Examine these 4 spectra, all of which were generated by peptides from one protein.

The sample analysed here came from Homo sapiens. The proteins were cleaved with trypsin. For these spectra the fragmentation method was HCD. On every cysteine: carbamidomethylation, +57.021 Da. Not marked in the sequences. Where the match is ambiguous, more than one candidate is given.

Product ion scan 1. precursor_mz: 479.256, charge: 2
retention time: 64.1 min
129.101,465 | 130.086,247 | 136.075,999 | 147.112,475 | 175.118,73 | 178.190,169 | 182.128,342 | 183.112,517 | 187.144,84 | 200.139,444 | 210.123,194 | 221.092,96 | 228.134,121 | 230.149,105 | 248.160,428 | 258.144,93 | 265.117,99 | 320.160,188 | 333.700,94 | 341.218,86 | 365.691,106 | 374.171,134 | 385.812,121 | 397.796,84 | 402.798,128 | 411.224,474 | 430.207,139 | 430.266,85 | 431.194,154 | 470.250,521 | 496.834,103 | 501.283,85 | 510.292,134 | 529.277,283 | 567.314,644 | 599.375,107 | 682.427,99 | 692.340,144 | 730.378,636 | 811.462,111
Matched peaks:
147.112 → y1
248.160 → y2
411.224 → y3
510.292 → y4
567.314 → y5
730.378 → y6
365.691 → y6^2
228.134 → b2
129.101 → y1-H2O
130.086 → y1-NH3
230.149 → y2-H2O
210.123 → b2-H2O
374.171 → b3-NH3
430.207 → b4-H2O
431.194 → b4-NH3
529.277 → b5-H2O
692.340 → b6-H2O
200.139 → a2
470.250 → precursor-H2O^2
221.092 → int. YG
265.117 → int. YT
320.160 → int. VYG
136.075 → imm(Y)
Peptide call: QVYGVYTK
Est. probability: 99%

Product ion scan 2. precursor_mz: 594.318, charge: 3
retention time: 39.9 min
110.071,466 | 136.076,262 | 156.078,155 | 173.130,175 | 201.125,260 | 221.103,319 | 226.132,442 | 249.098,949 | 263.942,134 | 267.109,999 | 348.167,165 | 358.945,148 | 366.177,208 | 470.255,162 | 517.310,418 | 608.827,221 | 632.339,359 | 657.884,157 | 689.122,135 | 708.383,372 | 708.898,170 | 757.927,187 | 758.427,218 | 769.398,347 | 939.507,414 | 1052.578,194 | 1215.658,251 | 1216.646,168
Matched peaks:
517.310 → y4
632.339 → y5
769.398 → y6
939.507 → y8
470.255 → y8^2
1052.578 → y9
1215.658 → y10
708.383 → y12^2
757.927 → y13^2
267.109 → b2
366.177 → b3
249.098 → b2-H2O
348.167 → b3-H2O
173.130 → int. VT-CO
201.125 → int. VT
110.071 → imm(H)
136.076 → imm(Y)
758.427 → y13^2 iso1
Peptide call: EHVTVYLGLHDVRDK
Est. probability: 99%

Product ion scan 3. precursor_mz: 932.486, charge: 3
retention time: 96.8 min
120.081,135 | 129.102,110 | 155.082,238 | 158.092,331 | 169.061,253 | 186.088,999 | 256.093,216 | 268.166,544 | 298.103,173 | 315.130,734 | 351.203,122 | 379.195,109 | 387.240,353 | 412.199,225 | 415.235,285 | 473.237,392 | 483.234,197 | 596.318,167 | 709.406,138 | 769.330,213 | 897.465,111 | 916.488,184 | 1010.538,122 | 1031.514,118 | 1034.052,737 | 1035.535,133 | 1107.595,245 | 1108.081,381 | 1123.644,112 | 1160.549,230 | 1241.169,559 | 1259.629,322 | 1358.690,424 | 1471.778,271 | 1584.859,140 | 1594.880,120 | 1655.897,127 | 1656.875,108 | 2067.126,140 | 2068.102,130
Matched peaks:
473.237 → y4
916.488 → y8
1031.514 → y9
1160.549 → y10
1259.629 → y11
1358.690 → y12
1471.778 → y13
1584.859 → y14
1655.897 → y15
1034.052 → y18^2
1107.595 → y19^2
1241.169 → y22^2
186.088 → b2
315.130 → b3
129.102 → y1-H2O
169.061 → b2-NH3
298.103 → b3-NH3
158.092 → a2
155.082 → int. PG
268.166 → int. PGL
412.199 → int. PWQ
415.235 → int. PGLF
483.234 → int. PWQA
596.318 → int. PWQAL
709.406 → int. PWQALI
120.081 → imm(F)
Peptide call: NAEPGLFPWQALIVVEDTSRVPNDK
Est. probability: 99%

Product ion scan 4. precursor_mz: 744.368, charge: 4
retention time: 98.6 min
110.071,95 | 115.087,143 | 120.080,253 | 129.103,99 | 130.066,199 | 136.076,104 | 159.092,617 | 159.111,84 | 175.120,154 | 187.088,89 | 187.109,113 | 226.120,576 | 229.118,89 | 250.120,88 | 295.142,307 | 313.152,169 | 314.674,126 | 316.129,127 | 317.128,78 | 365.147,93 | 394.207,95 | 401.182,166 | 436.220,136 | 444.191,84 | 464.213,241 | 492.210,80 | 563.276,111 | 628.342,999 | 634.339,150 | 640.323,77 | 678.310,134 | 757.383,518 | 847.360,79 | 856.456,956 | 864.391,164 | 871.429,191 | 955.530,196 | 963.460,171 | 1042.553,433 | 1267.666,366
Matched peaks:
175.120 → y1
628.342 → y5
314.674 → y5^2
757.383 → y6
856.456 → y7
955.530 → y8
1042.553 → y9
1267.666 → y11
634.339 → y11^2
187.109 → b2
464.213 → b4
678.310 → b6
864.391 → b7
963.460 → b8
847.360 → b7-NH3
159.111 → a2
436.220 → a4
226.120 → int. PQ
229.118 → int. VE
295.142 → int. PQS-H2O
313.152 → int. PQS
316.129 → int. WE
317.128 → int. QMG
365.147 → int. SNY
401.182 → int. VDW
444.191 → int. WEQ
492.210 → int. NYVD
136.076 → imm(Y)
159.092 → imm(W)
Peptide call: VSNYVDWVWEQMGLPQSVVEPQVER
Est. probability: 99%

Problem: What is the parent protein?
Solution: Isoform 2 of Mannan-binding lectin serine protease 1 (MASP1, P48740-2).

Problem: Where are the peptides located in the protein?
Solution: NAEPGLFPWQALIVVEDTSRVPNDK (455-479), EHVTVYLGLHDVRDK (514-528), QVYGVYTK (696-703), VSNYVDWVWEQMGLPQSVVEPQVER (704-728).

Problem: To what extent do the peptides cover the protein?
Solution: 73 of 728 amino acid residues (10%).